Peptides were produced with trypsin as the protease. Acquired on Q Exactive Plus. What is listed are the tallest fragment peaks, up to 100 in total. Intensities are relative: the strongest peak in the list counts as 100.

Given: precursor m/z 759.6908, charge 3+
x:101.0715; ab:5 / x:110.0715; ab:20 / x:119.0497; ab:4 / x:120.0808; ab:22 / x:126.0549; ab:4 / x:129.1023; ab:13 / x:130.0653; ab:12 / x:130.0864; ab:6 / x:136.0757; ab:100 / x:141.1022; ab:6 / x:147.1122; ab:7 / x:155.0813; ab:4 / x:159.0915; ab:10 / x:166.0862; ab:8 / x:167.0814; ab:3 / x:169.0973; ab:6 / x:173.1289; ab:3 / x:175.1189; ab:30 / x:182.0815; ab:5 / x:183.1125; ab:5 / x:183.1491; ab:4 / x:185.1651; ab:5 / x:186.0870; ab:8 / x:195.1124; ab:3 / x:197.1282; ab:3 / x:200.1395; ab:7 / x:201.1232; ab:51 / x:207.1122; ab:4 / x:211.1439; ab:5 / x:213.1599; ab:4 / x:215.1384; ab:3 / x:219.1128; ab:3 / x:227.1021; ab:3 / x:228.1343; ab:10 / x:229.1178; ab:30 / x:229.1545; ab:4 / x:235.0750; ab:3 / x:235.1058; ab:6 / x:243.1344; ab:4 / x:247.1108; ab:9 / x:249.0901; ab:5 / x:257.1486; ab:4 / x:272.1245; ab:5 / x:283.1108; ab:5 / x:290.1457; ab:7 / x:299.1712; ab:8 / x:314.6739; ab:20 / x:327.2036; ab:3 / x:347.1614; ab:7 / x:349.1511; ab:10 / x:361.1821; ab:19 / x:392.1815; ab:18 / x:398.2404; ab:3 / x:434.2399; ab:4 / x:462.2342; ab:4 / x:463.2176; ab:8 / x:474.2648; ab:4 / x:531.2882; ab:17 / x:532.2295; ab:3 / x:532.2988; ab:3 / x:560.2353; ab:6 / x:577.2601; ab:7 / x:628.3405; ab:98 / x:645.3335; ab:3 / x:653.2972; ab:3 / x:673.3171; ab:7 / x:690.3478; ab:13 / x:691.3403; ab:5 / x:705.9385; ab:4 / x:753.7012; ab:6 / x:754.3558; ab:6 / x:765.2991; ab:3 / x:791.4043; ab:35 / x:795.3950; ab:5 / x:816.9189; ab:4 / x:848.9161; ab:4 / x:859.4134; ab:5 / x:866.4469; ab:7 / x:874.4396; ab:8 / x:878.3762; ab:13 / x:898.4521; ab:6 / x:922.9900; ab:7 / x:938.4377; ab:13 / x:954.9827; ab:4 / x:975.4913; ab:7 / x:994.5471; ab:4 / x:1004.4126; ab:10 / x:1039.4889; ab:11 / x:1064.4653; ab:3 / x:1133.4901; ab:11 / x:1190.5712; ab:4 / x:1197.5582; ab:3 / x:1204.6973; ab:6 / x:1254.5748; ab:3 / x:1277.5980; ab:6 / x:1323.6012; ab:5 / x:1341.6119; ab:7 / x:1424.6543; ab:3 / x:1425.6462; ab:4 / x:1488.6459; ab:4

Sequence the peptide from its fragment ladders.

Precursor record: m/z 759.6908 | charge 3+ | neutral mass 2276.051 Da.

y series, C-terminal end first, starting from the mass of water plus a proton (19.018):
y1 175.1189: +156.1011 = R
y2 290.1457: +115.0268 = D
y3 361.1821: +71.0364 = A
y4 474.2648: +113.0827 = L/I
y5 531.2882: +57.0234 = G
y6 628.3405: +97.0523 = P
y7 791.4043: +163.0638 = Y
y8 938.4377: +147.0334 = M(+15.99)
y9 1039.4889: +101.0512 = T
y11 1197.5582: +158.0693 = a gap that could be A + S, or G + T
y12 1254.5748: +57.0166 = G
y13 1341.6119: +87.0371 = S
y14 1488.6459: +147.0340 = M(+15.99)
Final y -> MH+: 788.41 = a gap of unknown composition

b series, N-terminal residue first, counted from a proton (1.007):
b2 229.1178: +228.1105 = a gap that could be D + L/I, or E + V, or M + P
b3 392.1815: +163.0637 = Y
b4 463.2176: +71.0361 = A
b5 577.2601: +114.0425 = N
b6 690.3478: +113.0877 = L/I

Across the two ladders, b 690.3478 to the complement of y 1488.6459: 99.07 = V

Partial sequence: [228.1105]YANLVM[+15.9949]SG[158.0693]TM[+15.9949]YPGLADR. Read L as L or I.

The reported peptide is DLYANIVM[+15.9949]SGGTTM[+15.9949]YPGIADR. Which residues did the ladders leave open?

Gap 228.1105 -> DL (228.111)
Gap 158.0693 -> GT (158.069)
Calculated mass 2276.045 Da; observed 2276.051 Da.

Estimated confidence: 99%
Explained peaks: 136.0757 immonium Y, 155.0813 int. PG, 175.1189 y1+, 185.1651 int. IV-CO, 186.0870 int. AN, 200.1395 int. NI-CO, 201.1232 a2+, 207.1122 int. YA-CO, 213.1599 int. IV, 228.1343 int. NI, 229.1178 b2+, 235.0750 int. M[+15.9949]S, 235.1058 int. YA, 247.1108 int. VM[+15.9949], 249.0901 int. TM[+15.9949], 290.1457 y2+, 299.1712 int. ANI, 314.6739 y6++, 327.2036 int. NIV, 349.1511 int. YAN, 361.1821 y3+, 392.1815 b3+, 398.2404 int. ANIV, 462.2342 int. LYAN, 463.2176 b4+, 474.2648 y4+, 531.2882 y5+, 560.2353 b5-NH3+, 577.2601 b5+, 628.3405 y6+, 673.3171 b6-NH3+, 690.3478 b6+, 791.4043 y7+, 874.4396 y8-CH4SO+, 938.4377 y8+, 975.4913 y9-CH4SO+, 1039.4889 y9+, 1190.5712 y12-CH4SO+, 1197.5582 y11+, 1254.5748 y12+, 1323.6012 y13-H2O+, 1341.6119 y13+, 1424.6543 y14-CH4SO+, 1425.6462 y14-CH4SO+ M+1, 1488.6459 y14+